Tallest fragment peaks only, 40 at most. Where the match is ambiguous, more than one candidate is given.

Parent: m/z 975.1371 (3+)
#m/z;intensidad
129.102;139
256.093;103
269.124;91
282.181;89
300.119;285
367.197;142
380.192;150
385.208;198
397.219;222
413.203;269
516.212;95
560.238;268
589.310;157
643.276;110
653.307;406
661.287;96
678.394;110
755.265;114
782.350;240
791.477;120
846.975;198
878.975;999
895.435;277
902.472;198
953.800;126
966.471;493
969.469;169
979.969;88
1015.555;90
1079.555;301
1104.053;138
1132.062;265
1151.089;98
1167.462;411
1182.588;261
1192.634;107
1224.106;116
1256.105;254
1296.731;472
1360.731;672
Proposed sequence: unidentified
Measured neutral mass: 2922.389 Da

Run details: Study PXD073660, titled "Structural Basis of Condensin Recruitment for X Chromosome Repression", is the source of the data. The material is from Caenorhabditis elegans. Conditions of this sample: treatment: BS3 cross-linking; dose: 0.5 mM BS3; extract: in-gel trypsin digest of cross-linked bands. Enzyme: trypsin. Acquisition instrument: Orbitrap Ascend.